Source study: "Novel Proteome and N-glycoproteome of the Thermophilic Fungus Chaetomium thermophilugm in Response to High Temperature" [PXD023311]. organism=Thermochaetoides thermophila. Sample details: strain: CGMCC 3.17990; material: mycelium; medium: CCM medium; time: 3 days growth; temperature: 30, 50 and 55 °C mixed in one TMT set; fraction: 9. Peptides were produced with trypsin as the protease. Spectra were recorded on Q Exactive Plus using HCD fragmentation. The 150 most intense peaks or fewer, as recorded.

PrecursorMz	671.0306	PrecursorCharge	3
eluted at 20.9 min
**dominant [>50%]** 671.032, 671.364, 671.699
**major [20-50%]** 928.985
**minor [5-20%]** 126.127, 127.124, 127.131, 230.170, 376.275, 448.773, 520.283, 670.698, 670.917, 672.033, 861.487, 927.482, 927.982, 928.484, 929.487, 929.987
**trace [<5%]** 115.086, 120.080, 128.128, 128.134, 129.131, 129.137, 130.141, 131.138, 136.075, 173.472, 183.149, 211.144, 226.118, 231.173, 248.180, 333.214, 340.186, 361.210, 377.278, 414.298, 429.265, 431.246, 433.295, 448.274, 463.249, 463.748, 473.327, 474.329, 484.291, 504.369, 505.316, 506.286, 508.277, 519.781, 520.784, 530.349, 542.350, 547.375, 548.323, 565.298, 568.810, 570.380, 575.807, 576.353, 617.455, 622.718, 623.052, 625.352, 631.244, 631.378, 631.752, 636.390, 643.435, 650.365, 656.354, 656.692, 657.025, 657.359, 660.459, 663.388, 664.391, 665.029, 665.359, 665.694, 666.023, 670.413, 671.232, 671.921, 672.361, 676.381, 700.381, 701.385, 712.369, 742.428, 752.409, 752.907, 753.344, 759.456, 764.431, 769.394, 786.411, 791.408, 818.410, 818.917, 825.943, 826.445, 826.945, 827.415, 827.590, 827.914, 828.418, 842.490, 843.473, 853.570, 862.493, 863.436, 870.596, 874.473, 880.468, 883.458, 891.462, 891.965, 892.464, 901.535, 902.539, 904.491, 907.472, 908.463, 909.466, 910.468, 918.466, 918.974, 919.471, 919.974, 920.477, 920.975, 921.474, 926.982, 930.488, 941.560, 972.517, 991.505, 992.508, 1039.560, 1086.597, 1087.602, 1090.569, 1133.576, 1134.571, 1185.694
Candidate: [TMT6plex]-MFGFGRPQPTSAEK[TMT6plex]
Probability: 0.99
PTMs: a TMT 6/10/11-plex tag on the N-terminus and a TMT 6/10/11-plex tag on K14 | Formula: C85[13C]8H145N21[15N]2O24S | Error: -3.1 ppm | Share of listed intensity explained: 61% | Bonds covered: 12 of 13 | Protein match: Mitochondrial import inner membrane translocase subunit (CTHT_0073580, G0SHW2) | Organism: Chaetomium thermophilum | Precursor neutral mass: 2010.070 Da
Explained peaks: 376.275 (y1); 505.316 (y2); 576.353 (y3); 663.388 (y4); 764.431 (y5); 861.487 (y6); 431.246 (y6 2+); 1086.597 (y8); 650.365 (y10 2+); 752.409 (y12 2+); 825.943 (y13 2+); 361.210 (b1); 508.277 (b2); 565.298 (b3); 712.369 (b4); 769.394 (b5); 463.249 (b6 2+); 575.807 (b8 2+); 818.410 (b13 2+); 843.473 (y6-H2O); 972.517 (y7-NH3); 907.472 (b6-H2O); 908.463 (b6-NH3); 1133.576 (b8-NH3); 333.214 (a1); 665.029 (parent-H2O 3+); 665.359 (parent-NH3 3+); 671.032 (parent 3+); 120.080 (imm(F)); 230.170 (cleaved tag); 126.127 (reporter); 127.124 (reporter); 127.131 (reporter); 128.128 (reporter); 128.134 (reporter); 129.131 (reporter); 129.137 (reporter); 130.141 (reporter); 131.138 (reporter); 231.173 (cleaved tag 13C); 377.278 (y1 13C); 463.748 (b6 2+ 13C); 664.391 (y4 13C); 665.694 (parent-NH3 3+ 13C); 666.023 (parent-NH3 3+ 13C2); 671.364 (parent 3+ 13C); 671.699 (parent 3+ 13C2); 672.033 (parent 3+ 13C3); 752.907 (y12 2+ 13C); 818.917 (b13 2+ 13C); 826.445 (y13 2+ 13C); 826.945 (y13 2+ 13C2); 862.493 (y6 13C); 909.466 (b6-NH3 13C); 910.468 (b6-NH3 13C2); 1087.602 (y8 13C); 1134.571 (b8-NH3 13C)